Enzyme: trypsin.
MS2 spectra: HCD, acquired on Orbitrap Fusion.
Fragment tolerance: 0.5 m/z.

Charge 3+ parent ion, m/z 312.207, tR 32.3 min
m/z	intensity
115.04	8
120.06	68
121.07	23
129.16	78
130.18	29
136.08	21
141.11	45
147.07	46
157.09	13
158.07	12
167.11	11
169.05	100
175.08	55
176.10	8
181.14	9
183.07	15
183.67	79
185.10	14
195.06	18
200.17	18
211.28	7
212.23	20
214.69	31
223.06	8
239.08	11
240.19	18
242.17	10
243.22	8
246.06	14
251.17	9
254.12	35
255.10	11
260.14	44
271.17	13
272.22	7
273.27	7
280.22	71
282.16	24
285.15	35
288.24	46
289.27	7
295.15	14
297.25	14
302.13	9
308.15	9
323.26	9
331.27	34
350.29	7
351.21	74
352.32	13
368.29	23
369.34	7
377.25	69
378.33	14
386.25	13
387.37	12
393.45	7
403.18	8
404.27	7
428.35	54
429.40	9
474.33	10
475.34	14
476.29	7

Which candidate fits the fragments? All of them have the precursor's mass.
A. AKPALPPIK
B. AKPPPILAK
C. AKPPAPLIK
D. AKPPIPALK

Option D.

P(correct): 0.99
Interpreted peaks: y1-H2O = 129.16; y1 = 147.07; b2 = 200.17; y4(2+) = 214.69; y2-H2O = 242.17; b5(2+) = 254.12; y2 = 260.14; y5(2+) = 271.17; b3 = 297.25; y3 = 331.27; y7(2+) = 368.29; y4 = 428.35; y4 isotope = 429.40